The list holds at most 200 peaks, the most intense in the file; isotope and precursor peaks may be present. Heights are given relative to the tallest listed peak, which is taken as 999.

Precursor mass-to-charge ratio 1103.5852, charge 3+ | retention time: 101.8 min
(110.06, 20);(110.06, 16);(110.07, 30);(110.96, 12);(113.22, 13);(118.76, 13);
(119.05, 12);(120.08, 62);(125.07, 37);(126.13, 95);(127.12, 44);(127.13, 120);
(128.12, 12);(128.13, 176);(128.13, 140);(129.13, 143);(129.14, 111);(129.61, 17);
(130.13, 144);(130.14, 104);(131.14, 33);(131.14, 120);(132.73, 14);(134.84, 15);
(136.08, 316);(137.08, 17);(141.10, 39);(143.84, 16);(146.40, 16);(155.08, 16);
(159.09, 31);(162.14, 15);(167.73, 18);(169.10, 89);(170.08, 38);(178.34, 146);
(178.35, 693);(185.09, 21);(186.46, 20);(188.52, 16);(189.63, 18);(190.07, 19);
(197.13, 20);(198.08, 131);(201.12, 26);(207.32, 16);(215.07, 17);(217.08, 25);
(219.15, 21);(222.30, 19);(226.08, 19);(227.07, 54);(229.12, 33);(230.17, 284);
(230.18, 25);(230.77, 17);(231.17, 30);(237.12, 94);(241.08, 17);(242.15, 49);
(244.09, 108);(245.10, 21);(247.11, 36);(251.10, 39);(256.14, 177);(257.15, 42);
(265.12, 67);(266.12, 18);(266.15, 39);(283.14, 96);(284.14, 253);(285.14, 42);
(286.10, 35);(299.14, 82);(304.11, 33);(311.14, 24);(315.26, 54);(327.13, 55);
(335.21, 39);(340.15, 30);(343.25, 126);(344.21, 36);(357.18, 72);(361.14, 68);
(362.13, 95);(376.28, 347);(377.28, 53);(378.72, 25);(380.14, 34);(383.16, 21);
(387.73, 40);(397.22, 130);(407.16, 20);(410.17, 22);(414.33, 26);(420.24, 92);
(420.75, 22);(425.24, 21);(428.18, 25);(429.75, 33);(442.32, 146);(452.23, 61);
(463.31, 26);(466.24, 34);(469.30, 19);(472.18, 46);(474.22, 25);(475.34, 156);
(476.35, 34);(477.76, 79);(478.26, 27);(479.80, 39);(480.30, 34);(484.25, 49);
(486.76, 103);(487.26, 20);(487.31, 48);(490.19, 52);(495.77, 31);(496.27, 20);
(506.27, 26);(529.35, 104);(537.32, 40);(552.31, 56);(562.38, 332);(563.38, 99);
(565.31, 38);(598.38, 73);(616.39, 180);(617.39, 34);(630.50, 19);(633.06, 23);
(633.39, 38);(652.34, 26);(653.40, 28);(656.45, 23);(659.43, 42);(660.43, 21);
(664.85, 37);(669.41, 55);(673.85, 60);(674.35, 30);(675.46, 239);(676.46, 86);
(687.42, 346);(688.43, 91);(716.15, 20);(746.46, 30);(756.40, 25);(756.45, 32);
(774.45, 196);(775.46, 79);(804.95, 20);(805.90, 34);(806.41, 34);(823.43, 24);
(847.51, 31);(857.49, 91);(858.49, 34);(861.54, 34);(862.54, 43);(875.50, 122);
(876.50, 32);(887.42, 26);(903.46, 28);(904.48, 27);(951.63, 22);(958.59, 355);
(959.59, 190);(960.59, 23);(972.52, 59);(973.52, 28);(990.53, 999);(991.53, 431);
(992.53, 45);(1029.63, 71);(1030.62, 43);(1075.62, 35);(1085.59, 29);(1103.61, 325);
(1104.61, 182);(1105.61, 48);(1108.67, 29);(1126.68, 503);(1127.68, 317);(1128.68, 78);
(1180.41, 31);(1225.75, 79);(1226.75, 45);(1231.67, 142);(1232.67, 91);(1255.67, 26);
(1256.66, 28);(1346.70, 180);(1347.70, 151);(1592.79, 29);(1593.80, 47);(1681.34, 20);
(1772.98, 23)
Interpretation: [TMT6plex]-IVSSASTDLQDYTYYFVPAPWLSVK[TMT6plex] (0.99)
Modified residues: a TMT 6/10/11-plex tag on the N-terminus and a TMT 6/10/11-plex tag on K25 | Chemical formula: C151[13C]8H236N30[15N]2O44 | Monoisotopic mass: 3307.7422 Da | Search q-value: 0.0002 | Neutral mass: 3307.734 Da | Order taken from the database: L9-Q10, Y12-F16
What each peak is: 120.08 imm(F); 126.13 reporter ion; 127.12 reporter ion; 127.13 reporter ion; 128.13 reporter ion; 128.13 reporter ion; 129.13 reporter ion; 129.14 reporter ion; 130.13 reporter ion; 130.14 reporter ion; 131.14 reporter ion; 131.14 reporter ion; 136.08 imm(Y); 137.08 imm(Y) isotope; 141.10 internal-PA-CO; 159.09 imm(W); 169.10 internal-PA; 197.13 internal-VP; 201.12 internal-LS; 217.08 internal-TD; 229.12 internal-DL; 230.17 whole tag; 231.17 whole tag isotope; 237.12 internal-YT-CO; 242.15 internal-LQ; 244.09 internal-QD; 245.10 internal-QD isotope; 247.11 internal-YT-H2O; 256.14 internal-PW-CO; 257.15 internal-PW-CO isotope; 265.12 internal-YT; 266.12 internal-YT isotope; 266.15 internal-PAP; 283.14 internal-YF-CO; 284.14 internal-PW; 285.14 internal-PW isotope; 286.10 internal-STD-H2O; 299.14 internal-YY-CO; 304.11 internal-STD; 311.14 internal-YF; 315.26 a1; 327.13 internal-YY; 343.25 b1; 357.18 internal-DLQ; 362.13 internal-DYT-H2O; 376.28 y1; 377.28 y1 isotope; 380.14 internal-DYT; 397.22 internal-PWL; 407.16 internal-QDY; 410.17 internal-YTY-H2O; 414.33 a2; 428.18 internal-YTY; 442.32 b2; 452.23 internal-PAPW; 475.34 y2; 476.35 y2 isotope; 479.80 y6++; 480.30 y6++ isotope; 484.25 internal-PWLS; 529.35 b3; 562.38 y3; 563.38 y3 isotope; 565.31 internal-PAPWL; 598.38 b4-H2O; 616.39 b4; 617.39 b4 isotope; 652.34 internal-PAPWLS; 659.43 a5; 660.43 a5 isotope; 669.41 b5-H2O; 675.46 y4; 676.46 y4 isotope; 687.42 b5; 688.43 b5 isotope; 746.46 a6; 756.45 b6-H2O; 774.45 b6; 775.46 b6 isotope; 847.51 a7; 857.49 b7-H2O; 858.49 b7-H2O isotope; 861.54 y5; 875.50 b7; 876.50 b7 isotope; 958.59 y6; 959.59 y6 isotope; 960.59 y6 2nd isotope; 972.52 b8-H2O; 973.52 b8-H2O isotope; 990.53 b8; 991.53 b8 isotope; 992.53 b8 2nd isotope; 1029.63 y7; 1030.62 y7 isotope; 1108.67 y8-H2O; 1126.68 y8; 1127.68 y8 isotope; 1128.68 y8 2nd isotope; 1225.75 y9; 1226.75 y9 isotope; 1231.67 b10; 1232.67 b10 isotope; 1346.70 b11; 1347.70 b11 isotope; 1592.79 b13-H2O; 1593.80 b13-H2O isotope

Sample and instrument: The study's record names Homo sapiens and Mus musculus. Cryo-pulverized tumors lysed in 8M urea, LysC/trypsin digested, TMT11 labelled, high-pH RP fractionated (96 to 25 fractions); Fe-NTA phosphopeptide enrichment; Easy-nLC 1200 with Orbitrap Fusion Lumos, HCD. The peptides result from digestion with trypsin. Note that fragmentation was by HCD.